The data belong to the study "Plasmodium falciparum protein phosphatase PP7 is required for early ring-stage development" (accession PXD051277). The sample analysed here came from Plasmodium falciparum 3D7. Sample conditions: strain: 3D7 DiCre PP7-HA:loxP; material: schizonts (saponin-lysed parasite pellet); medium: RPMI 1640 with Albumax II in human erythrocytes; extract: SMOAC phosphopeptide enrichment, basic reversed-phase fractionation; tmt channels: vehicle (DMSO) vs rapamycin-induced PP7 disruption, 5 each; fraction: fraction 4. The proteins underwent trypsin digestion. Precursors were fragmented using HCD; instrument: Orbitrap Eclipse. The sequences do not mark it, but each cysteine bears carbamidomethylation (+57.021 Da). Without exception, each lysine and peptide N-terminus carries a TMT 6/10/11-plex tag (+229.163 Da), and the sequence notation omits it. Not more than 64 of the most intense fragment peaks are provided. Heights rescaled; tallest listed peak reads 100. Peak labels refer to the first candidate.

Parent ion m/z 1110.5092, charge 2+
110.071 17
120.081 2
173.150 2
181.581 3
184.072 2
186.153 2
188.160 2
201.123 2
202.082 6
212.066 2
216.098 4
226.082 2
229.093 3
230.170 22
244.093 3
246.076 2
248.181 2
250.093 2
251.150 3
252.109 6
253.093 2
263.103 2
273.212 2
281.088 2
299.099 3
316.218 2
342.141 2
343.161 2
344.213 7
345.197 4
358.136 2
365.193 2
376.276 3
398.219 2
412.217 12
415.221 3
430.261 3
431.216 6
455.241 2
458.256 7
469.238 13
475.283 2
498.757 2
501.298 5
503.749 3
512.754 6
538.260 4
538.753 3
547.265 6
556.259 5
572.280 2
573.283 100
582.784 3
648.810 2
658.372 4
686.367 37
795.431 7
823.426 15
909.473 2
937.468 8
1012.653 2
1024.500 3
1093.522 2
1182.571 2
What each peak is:
110.071 → imm(H)
120.081 → imm(F)
184.072 → internal NS-18
201.123 → internal VT
202.082 → internal NS
216.098 → internal TN
226.082 → internal NE-18
229.093 → internal NN
230.170 → tag ion
244.093 → internal NE
251.150 → internal IH
252.109 → internal HN
263.103 → y(2)-17
316.218 → a(1)
343.161 → internal NDI
344.213 → b(1)
358.136 → internal NNE
365.193 → internal IHN
430.261 → a(2)
458.256 → b(2)
556.259 → b(3)-17
573.283 → b(3)
582.784 → b(9)-18^2+
648.810 → b(10)^2+
658.372 → a(4)
686.367 → b(4)
795.431 → a(5)
823.426 → b(5)
909.473 → a(6)
937.468 → b(6)
1024.500 → b(7)
1093.522 → b(8)-18
1182.571 → b(9)
Candidates, best first:
* NNDIHNSSANSNNEVTNF (0.99)
Modifications: only the fixed ones
Chemical formula: C87[13C]4H139N28[15N]O36
Calculated monoisotopic mass: 2219.0042 Da
Bond coverage: 9 of 17
From protein: Merozoite TRAP-like protein (PF3D7_1028700, Q8IJB7)
Location: 178-195
Taxon: Plasmodium falciparum
Precursor neutral mass: 2219.004 Da
Peptide ends: one end was not made by the enzyme
Order taken from the database: S8-A9, S11-F18